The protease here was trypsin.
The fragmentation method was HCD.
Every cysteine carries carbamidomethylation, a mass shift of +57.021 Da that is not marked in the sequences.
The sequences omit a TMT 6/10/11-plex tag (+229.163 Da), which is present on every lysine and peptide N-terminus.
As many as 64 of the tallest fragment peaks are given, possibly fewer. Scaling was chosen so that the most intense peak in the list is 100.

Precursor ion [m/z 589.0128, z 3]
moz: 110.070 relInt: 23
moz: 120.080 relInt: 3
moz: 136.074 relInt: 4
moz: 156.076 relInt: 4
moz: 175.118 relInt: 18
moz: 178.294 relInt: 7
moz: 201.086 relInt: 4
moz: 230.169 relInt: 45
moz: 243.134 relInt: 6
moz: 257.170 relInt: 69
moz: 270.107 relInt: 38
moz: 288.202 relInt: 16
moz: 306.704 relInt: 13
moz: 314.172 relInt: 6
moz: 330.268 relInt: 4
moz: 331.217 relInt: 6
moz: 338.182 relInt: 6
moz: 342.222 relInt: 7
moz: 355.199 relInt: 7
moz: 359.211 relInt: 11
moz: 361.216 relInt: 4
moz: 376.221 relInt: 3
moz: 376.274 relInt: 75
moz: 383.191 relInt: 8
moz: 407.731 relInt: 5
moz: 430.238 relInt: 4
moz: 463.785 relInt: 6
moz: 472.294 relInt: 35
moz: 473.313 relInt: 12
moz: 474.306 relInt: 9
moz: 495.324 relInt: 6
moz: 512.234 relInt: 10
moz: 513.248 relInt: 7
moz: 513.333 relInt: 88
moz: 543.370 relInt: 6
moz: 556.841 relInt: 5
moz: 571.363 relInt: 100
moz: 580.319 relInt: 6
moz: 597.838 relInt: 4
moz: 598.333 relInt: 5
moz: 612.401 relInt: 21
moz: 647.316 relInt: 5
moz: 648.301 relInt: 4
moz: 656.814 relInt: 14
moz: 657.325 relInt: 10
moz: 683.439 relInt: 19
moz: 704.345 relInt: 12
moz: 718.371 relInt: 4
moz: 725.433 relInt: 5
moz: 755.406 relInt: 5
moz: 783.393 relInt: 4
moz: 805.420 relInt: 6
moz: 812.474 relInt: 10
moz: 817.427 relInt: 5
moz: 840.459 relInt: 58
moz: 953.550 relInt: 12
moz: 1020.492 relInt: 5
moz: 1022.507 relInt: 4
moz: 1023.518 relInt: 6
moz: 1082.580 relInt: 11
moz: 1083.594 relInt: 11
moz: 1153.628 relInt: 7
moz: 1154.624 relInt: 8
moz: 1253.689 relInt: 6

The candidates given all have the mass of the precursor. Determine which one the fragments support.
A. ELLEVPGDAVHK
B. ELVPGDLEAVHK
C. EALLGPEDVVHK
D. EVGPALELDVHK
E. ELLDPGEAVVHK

It's B: ELVPGDLEAVHK.

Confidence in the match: 0.99
Interpreted peaks: 110.07: imm. H; 201.09: EA internal; 230.17: whole tag; 243.13: LE internal; 257.17: y2^2; 270.11: PGD internal; 306.70: y3^2; 314.17: LEA internal; 331.22: a1; 342.22: y4^2; 359.21: b1; 376.27: y1; 383.19: PGDL internal; 472.29: b2; 495.32: y2-18; 512.23: PGDLE internal; 513.33: y2; 543.37: a3; 571.36: b3; 597.84: y9^2; 612.40: y3; 683.44: y4; 725.43: b5; 812.47: y5; 840.46: b6; 953.55: b7; 1082.58: b8; 1153.63: b9; 1154.62: b9 isotope